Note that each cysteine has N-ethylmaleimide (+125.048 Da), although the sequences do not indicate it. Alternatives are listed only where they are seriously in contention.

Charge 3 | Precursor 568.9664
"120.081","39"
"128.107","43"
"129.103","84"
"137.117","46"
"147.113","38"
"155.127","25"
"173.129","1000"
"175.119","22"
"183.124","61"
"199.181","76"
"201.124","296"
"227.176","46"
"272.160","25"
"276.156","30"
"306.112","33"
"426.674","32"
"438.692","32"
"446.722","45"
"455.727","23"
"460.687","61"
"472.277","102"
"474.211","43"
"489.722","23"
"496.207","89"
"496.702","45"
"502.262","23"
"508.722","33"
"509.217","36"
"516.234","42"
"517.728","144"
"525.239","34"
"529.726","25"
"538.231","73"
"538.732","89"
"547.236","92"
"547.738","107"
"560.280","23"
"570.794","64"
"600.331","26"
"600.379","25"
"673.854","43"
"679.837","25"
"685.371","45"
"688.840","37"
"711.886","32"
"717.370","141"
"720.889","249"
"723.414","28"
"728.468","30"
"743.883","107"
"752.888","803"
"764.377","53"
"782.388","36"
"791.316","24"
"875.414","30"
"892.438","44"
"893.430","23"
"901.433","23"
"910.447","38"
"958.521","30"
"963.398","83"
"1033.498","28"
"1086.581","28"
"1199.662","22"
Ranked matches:
1. TVASM(ox)IQDDKKPVEK 99%
Mods: oxidation on M5
Mass error: +0.6 ppm
Matched intensity: 61%
Cleavages seen: 10 of 14
Protein: Signal recognition particle receptor subunit alpha homolog (SrpRalpha, Q9U5L1)
Protein positions: 143-157
Protein's organism: Drosophila melanogaster
Residues the ladder does not order: T1-V2, P12-V13
Marked peaks:
y(1)-H2O	129.10
y(1)	147.11
a(2)	173.13
b(2)	201.12
b(3)	272.16
y(2)	276.16
internal ASM(ox)	306.11
y(4)	472.28
y(13)+++	502.26
y(10)++	600.33
y(11)++	673.85
y(12)-CH4SO++	685.37
y(12)++	717.37
y(13)-CH4SO++	720.89
y(6)	728.47
y(13)-H2O++	743.88
y(13)++	752.89
y(8)	958.52
y(9)	1086.58
y(10)	1199.66

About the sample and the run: In terms of species, the sample is from Drosophila melanogaster. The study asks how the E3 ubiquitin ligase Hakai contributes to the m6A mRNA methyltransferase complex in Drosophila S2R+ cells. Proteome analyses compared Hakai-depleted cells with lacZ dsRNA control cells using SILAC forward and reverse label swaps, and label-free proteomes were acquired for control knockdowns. The proteins were cleaved with trypsin. Mass spectrometer: Q Exactive Plus. Fragmentation method: HCD.